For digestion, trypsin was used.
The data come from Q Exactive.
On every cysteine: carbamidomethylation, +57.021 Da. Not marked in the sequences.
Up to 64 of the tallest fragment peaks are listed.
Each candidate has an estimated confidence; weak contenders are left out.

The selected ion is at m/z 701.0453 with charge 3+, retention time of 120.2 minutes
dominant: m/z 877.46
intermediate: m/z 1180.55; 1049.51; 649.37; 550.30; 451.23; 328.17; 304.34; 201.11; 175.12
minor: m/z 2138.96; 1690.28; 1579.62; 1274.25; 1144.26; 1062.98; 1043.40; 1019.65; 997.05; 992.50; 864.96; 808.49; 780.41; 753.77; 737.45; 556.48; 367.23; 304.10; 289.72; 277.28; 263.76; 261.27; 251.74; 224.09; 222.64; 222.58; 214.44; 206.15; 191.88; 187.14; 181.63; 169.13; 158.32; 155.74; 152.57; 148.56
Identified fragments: 175.12 is y1, 451.23 is y3, 550.30 is y4, 649.37 is y5, 780.41 is y6, 877.46 is y7, 1049.51 is y9, 1180.55 is y10, 737.45 is b8, 808.49 is b9, 187.14 is a2, 304.10 is internal-MGD, 328.17 is internal-PMV, 367.23 is internal-PVAV
Top hit: LTGPVAVVALMGDPMVVFER
Confidence: 99%
Also possible: n/a
Modified residues: none
Formula: C95H157N23O26S2
Theoretical neutral mass: 2100.1112 Da
Mass error: +1.4 ppm
Neutral mass: 2100.114 Da